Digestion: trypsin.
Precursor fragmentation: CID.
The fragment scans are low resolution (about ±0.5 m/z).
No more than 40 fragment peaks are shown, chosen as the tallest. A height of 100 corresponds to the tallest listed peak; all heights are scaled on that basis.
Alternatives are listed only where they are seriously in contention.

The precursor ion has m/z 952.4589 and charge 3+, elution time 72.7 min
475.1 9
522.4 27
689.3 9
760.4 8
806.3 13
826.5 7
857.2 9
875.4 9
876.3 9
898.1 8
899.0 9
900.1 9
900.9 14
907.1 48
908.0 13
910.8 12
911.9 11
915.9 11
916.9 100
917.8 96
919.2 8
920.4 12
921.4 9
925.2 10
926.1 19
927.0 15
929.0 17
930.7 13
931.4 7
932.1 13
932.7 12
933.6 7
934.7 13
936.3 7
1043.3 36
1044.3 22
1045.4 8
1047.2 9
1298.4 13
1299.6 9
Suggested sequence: [Carbamidomethyl]-IGRYNLTPTIFFC[Carbamidomethyl]ATPPDDGNLC[Carbamidomethyl]R
How sure: less likely
Neutral mass: 2854.355 Da
Marked peaks:
475.1 9 ?
522.4 27 y9^2
689.3 9 ?
760.4 8 ?
806.3 13 ?
826.5 7 y14-H2O^2
857.2 9 ?
875.4 9 b7
876.3 9 ?
898.1 8 b15-H2O^2
899.0 9 ?
900.1 9 ?
900.9 14 ?
907.1 48 b15^2
908.0 13 ?
910.8 12 ?
911.9 11 ?
915.9 11 ?
916.9 100 ?
917.8 96 ?
919.2 8 ?
920.4 12 ?
921.4 9 ?
925.2 10 ?
926.1 19 ?
927.0 15 ?
929.0 17 ?
930.7 13 ?
931.4 7 ?
932.1 13 ?
932.7 12 ?
933.6 7 ?
934.7 13 ?
936.3 7 ?
1043.3 36 y9
1044.3 22 y9 isotope
1045.4 8 ?
1047.2 9 ?
1298.4 13 ?
1299.6 9 ?